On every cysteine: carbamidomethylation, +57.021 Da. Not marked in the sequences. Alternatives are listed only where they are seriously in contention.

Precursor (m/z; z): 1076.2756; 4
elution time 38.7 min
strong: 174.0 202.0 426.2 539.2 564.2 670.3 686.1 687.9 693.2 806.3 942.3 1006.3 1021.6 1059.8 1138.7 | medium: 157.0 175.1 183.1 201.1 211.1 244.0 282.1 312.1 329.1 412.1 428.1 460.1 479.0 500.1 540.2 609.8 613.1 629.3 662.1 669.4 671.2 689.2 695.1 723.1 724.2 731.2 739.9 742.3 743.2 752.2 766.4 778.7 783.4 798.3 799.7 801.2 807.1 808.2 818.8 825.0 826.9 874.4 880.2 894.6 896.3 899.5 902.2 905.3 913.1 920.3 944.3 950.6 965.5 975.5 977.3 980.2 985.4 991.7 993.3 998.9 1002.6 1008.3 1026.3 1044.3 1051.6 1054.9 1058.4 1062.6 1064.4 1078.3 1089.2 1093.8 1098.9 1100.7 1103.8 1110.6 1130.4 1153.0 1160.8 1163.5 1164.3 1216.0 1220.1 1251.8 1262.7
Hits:
* NSPLTNIMMSELNELLPEDKGHN(deam)FLDLGTATVLENQM(ox)R (prob. 0.50)
* NSPLTNIMMSELNELLPEDKGHNFLDLGTATVLENQM(ox)R isolated at M+1 (prob. 0.10)
* NSPLTNIMMSELN(deam)ELLPEDKGHNFLDLGTATVLENQM(ox)R (prob. 0.10)
* other (prob. 0.30)
Precursor neutral mass: 4301.073 Da
Peak annotations (first sequence): 806.3 y6 | 693.2 y5 | 1006.3 y8 | 1138.7 y20++ | 202.0 b2 | 174.0 a2 | 564.2 y4 | 905.3 y7 | 807.1 y6 isotope | 1164.3 b21++ | 157.0 y1-H2O | 1251.8 y22++ | 412.1 b4 | 282.1 b3-NH3

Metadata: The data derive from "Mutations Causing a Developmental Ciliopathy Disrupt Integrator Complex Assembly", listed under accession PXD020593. Organisms in this study: Drosophila melanogaster and Homo sapiens. Sample conditions: strain: S2. Protein cleavage by trypsin. Tandem mass spectra were obtained on Orbitrap Fusion. Fragment m/z values are accurate only to about 0.5.